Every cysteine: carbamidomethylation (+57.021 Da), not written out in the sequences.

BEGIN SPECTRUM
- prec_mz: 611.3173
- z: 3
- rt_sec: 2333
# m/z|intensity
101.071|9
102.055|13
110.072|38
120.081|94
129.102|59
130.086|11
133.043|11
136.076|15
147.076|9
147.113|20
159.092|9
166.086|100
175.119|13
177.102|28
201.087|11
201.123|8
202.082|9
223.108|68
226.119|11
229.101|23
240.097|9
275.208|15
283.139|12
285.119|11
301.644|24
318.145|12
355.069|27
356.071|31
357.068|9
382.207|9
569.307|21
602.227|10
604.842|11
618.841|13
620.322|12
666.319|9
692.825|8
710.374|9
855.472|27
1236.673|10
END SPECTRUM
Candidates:
1. KLEFHSLPQGVSNTAGF (fairly high)
Modifications: none
Chemical formula: C83H126N22O25
Theoretical neutral mass: 1830.9264 Da
Error: +2.0 ppm
Cleavages seen: 5 of 16
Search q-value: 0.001
Specificity: one end was not made by the enzyme
Identified fragments: immonium Q at 101.071, immonium E at 102.055, immonium H at 110.072, immonium F at 120.081, y(1) at 166.086, internal SL at 201.123, internal SN at 202.082, y(2) at 223.108, internal PQ at 226.119, internal PQG at 283.139, internal PQGV at 382.207, b(10)++ at 569.307, b(11)++ at 618.841, b(13)-H2O++ at 710.374, b(7) at 855.472, b(11) at 1236.673

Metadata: Species: Xenopus laevis. The study characterises the protein composition of calvaria (frontoparietal) bone from metamorphic Xenopus laevis tadpoles, to compare variation between sister proteins produced by gene duplication. Bone matrix proteins were extracted sequentially with guanidine (E1) and then EDTA (E2) and analysed by shotgun proteomics. Sample conditions: material: calvaria bone (frontoparietal); time: stage NF60 (metamorphic tadpole). Digest: trypsin. The mass spectrometer used was Q Exactive HF-X, with HCD as the fragmentation method.